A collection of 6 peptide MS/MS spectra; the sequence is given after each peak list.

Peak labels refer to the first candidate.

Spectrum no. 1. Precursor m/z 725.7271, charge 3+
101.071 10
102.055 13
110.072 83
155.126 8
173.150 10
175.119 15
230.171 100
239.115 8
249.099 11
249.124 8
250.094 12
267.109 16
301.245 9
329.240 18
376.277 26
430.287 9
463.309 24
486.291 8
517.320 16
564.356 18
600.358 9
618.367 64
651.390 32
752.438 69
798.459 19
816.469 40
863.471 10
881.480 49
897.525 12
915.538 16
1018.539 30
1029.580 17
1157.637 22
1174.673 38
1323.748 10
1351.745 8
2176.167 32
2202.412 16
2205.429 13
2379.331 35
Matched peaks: 101.07 [imm(Q)], 102.06 [imm(E)], 110.07 [imm(H)], 230.17 [whole tag], 239.12 [internal HE-CO], 249.10 [internal HE-H2O], 267.11 [internal HE], 301.25 [a1], 329.24 [b1], 376.28 [y1], 430.29 [b2], 463.31 [y2], 517.32 [b3], 564.36 [y3], 600.36 [b4-H2O], 618.37 [b4], 651.39 [y4], 752.44 [y5], 798.46 [b6-H2O], 816.47 [b6], 863.47 [y6-H2O], 881.48 [y6], 897.53 [b7-H2O], 915.54 [b7], 1018.54 [y7], 1029.58 [b8], 1157.64 [b9]
Top hit: [TMT6plex]-VTSTPTVNQHETSTSK[TMT6plex] (confidence 0.99)

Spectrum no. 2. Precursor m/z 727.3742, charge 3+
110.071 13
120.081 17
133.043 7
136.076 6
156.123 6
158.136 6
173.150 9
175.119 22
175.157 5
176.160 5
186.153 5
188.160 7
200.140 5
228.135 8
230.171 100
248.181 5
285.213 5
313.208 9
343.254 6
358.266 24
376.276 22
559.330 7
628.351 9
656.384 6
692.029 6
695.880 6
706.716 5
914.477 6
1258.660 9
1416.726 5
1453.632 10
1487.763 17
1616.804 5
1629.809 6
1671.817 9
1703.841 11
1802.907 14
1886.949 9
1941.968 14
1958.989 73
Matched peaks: 120.08 [imm(F)], 133.04 [imm(C(cam))], 175.12 [y1], 230.17 [whole tag], 628.35 [b4-CH4SO], 914.48 [b8-CH4SO], 1258.66 [y8], 1416.73 [y10], 1487.76 [y11], 1616.80 [y12], 1703.84 [y13], 1802.91 [y14]
Top hit: [TMT6plex]-M[Oxidation]VSEAGTGFC[Carbamidomethyl]FNTK[TMT6plex]R selected as M+1 (confidence 0.99)

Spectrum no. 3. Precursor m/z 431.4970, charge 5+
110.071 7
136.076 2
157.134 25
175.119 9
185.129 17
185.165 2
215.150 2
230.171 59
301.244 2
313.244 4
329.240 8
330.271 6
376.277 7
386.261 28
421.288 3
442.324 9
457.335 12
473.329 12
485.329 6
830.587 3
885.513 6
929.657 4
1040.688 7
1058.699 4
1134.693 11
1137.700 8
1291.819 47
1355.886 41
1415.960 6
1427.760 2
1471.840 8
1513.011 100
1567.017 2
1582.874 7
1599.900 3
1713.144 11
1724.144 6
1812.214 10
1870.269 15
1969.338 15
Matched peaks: 157.13 [a2], 185.13 [b2], 230.17 [whole tag], 376.28 [y1], 457.34 [internal VK[TMT6plex]], 473.33 [y2], 830.59 [y3], 929.66 [y4], 1040.69 [y5-H2O], 1058.70 [y5], 1415.96 [y6], 1513.01 [y7], 1870.27 [y8], 1969.34 [y9]
Top hit: ALVK[TMT6plex]PK[TMT6plex]EVK[TMT6plex]PK[TMT6plex] (confidence 0.99)

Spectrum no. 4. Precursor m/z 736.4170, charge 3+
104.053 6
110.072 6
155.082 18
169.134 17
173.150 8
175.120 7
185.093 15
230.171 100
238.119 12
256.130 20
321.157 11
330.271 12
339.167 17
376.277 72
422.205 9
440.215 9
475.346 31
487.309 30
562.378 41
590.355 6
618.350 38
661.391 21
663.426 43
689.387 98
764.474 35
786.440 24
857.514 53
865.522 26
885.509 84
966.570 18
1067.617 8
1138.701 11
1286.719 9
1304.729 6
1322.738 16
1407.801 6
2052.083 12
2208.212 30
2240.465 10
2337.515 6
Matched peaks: 104.05 [imm(M)], 155.08 [internal PG], 230.17 [whole tag], 238.12 [internal PGT-H2O], 256.13 [internal PGT], 330.27 [a1], 376.28 [y1], 475.35 [y2], 487.31 [b2], 562.38 [y3], 590.36 [a3], 618.35 [b3], 661.39 [a4], 663.43 [y4], 689.39 [b4], 764.47 [y5], 786.44 [b5], 857.51 [a6], 865.52 [y6], 885.51 [b6], 966.57 [y7], 1067.62 [y8], 1304.73 [y11-H2O], 1322.74 [y11]
Top hit: K[TMT6plex]EMAPVPGTTTTTTSVK[TMT6plex] (confidence 0.95)

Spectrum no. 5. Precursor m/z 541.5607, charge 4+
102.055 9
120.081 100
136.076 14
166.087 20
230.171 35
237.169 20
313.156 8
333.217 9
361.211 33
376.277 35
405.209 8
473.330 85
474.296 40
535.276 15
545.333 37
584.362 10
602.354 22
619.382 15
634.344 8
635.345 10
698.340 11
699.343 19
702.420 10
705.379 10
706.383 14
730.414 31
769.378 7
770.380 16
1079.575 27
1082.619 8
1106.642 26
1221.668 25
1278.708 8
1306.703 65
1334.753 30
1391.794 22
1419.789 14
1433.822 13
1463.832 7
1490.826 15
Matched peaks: 102.06 [imm(E)], 230.17 [whole tag], 237.17 [y2^2], 333.22 [a1], 361.21 [b1], 376.28 [y1], 473.33 [y2], 474.30 [b2], 545.33 [b3], 584.36 [y3-H2O], 602.35 [b4], 702.42 [a5], 730.41 [b5], 1079.58 [b8], 1221.67 [y9], 1278.71 [a10], 1306.70 [b10], 1334.75 [y10], 1391.79 [a11], 1419.79 [b11], 1433.82 [y11], 1490.83 [b12]
Top hit: [TMT6plex]-MIAGQVLDINLAAEPK[TMT6plex], carrying a sodium ion in place of a proton (+21.982 Da) at an undetermined site (confidence 0.90)

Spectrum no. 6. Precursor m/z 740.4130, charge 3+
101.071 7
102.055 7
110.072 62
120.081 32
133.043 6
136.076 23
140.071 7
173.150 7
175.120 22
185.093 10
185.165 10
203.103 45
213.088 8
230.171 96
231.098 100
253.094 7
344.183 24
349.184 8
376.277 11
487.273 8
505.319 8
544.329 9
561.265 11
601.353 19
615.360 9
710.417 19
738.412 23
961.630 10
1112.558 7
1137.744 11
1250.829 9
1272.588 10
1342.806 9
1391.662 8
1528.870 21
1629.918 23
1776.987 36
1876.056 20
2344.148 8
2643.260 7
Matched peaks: 101.07 [imm(Q)], 102.06 [imm(E)], 120.08 [imm(F)], 175.12 [y1], 203.10 [a2], 213.09 [b2-H2O], 230.17 [whole tag], 231.10 [b2], 344.18 [b3], 544.33 [internal GEK[TMT6plex]], 615.36 [y6], 1342.81 [y10], 1528.87 [y12], 1629.92 [y13], 1776.99 [y14], 1876.06 [y15]
Top hit: TEIVFTGEK[TMT6plex]EQLAQAVAR (confidence 0.99)

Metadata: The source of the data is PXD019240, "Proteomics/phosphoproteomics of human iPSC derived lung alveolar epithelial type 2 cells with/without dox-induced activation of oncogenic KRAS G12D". Source species: Homo sapiens. For digestion, trypsin was used. Which instrument? Q Exactive HF-X. Charge deconvolution was applied to those fragments whose charge was readable.